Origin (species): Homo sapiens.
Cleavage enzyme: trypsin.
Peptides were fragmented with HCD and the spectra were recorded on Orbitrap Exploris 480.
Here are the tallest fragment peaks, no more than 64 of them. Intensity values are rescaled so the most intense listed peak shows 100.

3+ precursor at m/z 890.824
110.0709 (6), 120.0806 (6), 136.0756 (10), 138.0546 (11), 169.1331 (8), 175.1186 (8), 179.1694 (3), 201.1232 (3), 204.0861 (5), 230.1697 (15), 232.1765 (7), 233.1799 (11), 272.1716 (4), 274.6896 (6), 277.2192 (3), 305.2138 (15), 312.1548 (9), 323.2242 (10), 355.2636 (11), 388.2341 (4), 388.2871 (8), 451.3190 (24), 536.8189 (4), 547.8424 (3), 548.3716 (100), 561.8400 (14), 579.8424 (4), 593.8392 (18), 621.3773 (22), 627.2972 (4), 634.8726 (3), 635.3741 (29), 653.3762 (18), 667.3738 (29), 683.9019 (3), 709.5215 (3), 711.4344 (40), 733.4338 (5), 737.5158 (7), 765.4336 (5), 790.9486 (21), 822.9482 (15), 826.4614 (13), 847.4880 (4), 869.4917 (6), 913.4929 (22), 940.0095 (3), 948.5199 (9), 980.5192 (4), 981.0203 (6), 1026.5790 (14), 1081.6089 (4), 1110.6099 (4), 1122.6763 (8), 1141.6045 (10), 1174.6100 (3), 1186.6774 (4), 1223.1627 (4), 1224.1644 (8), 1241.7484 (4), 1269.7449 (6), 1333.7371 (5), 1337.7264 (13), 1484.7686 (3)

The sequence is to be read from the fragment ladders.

The precursor at m/z 890.824 with charge 3+ has a neutral mass of 2669.450 Da.

y-ion series, C-terminus onward, starting at 19.018 (water plus a proton):
y1 451.3190: +432.3012 = K(+304.21)
y2 548.3716: +97.0526 = P
y3 711.4344: +163.0628 = Y
y4 826.4614: +115.0270 = D
y5 913.4929: +87.0315 = S
y6 1026.5790: +113.0861 = L/I
y7 1141.6045: +115.0255 = D
y9 1337.7264: +196.1219 = a gap that may be P + V (this step gives no order)
Mass difference, last y ion to MH+: 1332.73 = an unread stretch

b-ion series, N-terminus onward, starting at 1.007 (a proton):
b1 737.5158: +736.5085 = K(+304.21) with the terminal +304.21
b(n) 1186.6774: +449.1616 = an unread stretch
b(n) 1333.7371: +147.0597 = F

Together the steps give [TMTpro]-K[TMTpro]<gap 449.1616>F<gap 196.1219>DLSDYPK[TMTpro], with each open stretch written as its mass. I and L are not distinguished.

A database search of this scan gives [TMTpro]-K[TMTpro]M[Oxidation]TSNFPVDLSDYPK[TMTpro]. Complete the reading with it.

M[Oxidation]TSN accounts for the 449.1616 gap (calc. 449.158).
PV accounts for the 196.1219 gap (calc. 196.121).
The whole peptide comes to 2669.456 Da, against 2669.450 measured.

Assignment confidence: confident, 99%
Fragment ions:
- 548.3716: y2
- 711.4344: y3
- 667.3738: b6++
- 451.3190: y1
- 913.4929: y5
- 593.8392: b5++
- 305.2138: tag ion
- 822.9482: b9++
- 1026.5790: y6
- 826.4614: y4
- 1337.7264: y9
- 1141.6045: y7
- 136.0756: imm. Y
- 312.1548: PVD internal
- 1122.6763: b5-CH4SO
- 737.5158: b1
- 869.4917: prec-CH4SO+++
- 120.0806: imm. F
- 981.0203: b12++ M+1
- 1269.7449: b6-CH4SO
- 274.6896: y2++
- 1333.7371: b6
- 765.4336: b8++
- 980.5192: b12++
- 536.8189: b4++
- 1186.6774: b5
- 627.2972: PVDLSD internal
- 709.5215: a1
- 201.1232: LS internal